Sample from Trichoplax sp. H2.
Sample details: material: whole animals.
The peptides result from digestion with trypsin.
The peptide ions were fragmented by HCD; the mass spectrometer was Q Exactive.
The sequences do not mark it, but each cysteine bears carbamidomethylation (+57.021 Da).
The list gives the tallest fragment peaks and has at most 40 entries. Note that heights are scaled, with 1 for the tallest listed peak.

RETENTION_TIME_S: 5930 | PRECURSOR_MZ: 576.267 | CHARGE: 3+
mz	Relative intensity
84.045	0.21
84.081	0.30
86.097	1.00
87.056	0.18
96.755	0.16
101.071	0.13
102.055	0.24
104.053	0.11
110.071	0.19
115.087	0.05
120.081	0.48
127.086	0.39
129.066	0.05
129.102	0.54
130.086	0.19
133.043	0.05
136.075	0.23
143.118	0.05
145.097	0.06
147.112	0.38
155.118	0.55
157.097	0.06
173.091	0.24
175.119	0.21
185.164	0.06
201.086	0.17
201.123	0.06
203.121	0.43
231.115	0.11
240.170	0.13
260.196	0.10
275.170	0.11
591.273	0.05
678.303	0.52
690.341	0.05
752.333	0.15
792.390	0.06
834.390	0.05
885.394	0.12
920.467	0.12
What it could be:
#1 ATNGVEFSSGVSSNDAGK	90%
Elemental formula: C70H111N21O30
Calculated monoisotopic mass: 1725.7806 Da
Intensity explained: 42%
Cleavages seen: 6 of 17
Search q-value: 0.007
Protein match: Voltage-dependent anion-selective channel protein 2 (TRIADDRAFT_38158, B3S657)
Stretches of unproven order: A1-T2, N3-S9, G10-V11, S13-D15, A16-G17
Identified fragments: y1 +K at 147.11 | y3 +AG at 275.17 | y6 +SND at 591.27 | y7 +S at 678.30 | y9 +GV at 834.39 | b2 +AT at 173.09 | y1-H2O at 129.10 | y1-NH3 at 130.09 | a2 at 145.10 | imm. E-H2O at 84.05 | imm. K-NH3 at 84.08 | imm. N at 87.06 | imm. E at 102.06 | imm. F at 120.08